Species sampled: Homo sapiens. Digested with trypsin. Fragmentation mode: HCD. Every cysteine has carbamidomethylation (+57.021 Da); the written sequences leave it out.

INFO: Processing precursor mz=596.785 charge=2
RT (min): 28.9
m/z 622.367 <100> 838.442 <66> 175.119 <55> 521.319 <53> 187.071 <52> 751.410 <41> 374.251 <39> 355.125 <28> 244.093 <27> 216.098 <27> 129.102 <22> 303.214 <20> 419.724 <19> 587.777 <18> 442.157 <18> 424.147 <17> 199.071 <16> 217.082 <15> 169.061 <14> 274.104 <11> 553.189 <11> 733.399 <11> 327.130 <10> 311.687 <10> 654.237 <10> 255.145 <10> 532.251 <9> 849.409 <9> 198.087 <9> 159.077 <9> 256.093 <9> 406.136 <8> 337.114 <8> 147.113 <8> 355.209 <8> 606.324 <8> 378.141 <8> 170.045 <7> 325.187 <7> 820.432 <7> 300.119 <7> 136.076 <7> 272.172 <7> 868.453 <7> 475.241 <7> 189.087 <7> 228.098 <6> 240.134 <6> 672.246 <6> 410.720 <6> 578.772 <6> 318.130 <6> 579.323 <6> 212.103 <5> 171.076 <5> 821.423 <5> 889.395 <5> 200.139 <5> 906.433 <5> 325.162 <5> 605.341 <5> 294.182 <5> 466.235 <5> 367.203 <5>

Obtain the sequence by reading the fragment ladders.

The uncharged mass of the precursor at m/z 596.785 (2+) is 1191.555 Da.

For the y series, read from the C-terminus and start from water plus a proton (19.018):
y1 175.119: +156.101 = R
y2 303.214: +128.095 = K
y3 374.251: +71.037 = A
y4 521.319: +147.068 = F
y5 622.367: +101.048 = T
y6 751.410: +129.043 = E
y7 838.442: +87.032 = S
Subtracting the last y ion from MH+: 354.12 = a gap (residues unknown)

Starting from a proton (1.007), the b series reads from the N-terminus:
b ion 169.061: +168.054 = a gap (residues unknown)
b ion 355.125: +186.064 = a gap that fits W, or A + D, or E + G (order open)
b ion 442.157: +87.032 = S
b ion 672.246: +230.089 = a gap that fits E + T, or M + V (order open)

So far the sequence reads {168.054}{186.064}SETFAKR, with masses in place of the unread parts.

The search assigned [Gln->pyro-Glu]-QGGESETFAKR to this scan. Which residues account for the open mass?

Gap 168.054 -> [Gln->pyro-Glu]-QG (168.053)
Gap 186.064 -> GE (186.064)
The peptide's calculated mass is 1191.552 Da.

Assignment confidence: almost certain
Fragment assignments:
mz,ion
159.077,internal-GE-CO
169.061,b2
175.119,y1
187.071,internal-GE
189.087,internal-ES-CO
198.087,a3
199.071,internal-ES-H2O
200.139,internal-AK
217.082,internal-ES
244.093,internal-GGE
256.093,internal-GES-H2O
274.104,internal-GES
300.119,internal-SET-H2O
303.214,y2
311.687,y5 2+
318.130,internal-SET
327.130,a4
337.114,b4-H2O
355.125,b4
367.203,y6-H2O 2+
374.251,y3
410.720,y7-H2O 2+
419.724,y7 2+
424.147,b5-H2O
442.157,b5
475.241,y8-H2O 2+
521.319,y4
553.189,b6-H2O
587.777,precursor-H2O 2+
605.341,y5-NH3
622.367,y5
654.237,b7-H2O
672.246,b7
733.399,y6-H2O
751.410,y6
820.432,y7-H2O
821.423,y7-NH3
838.442,y7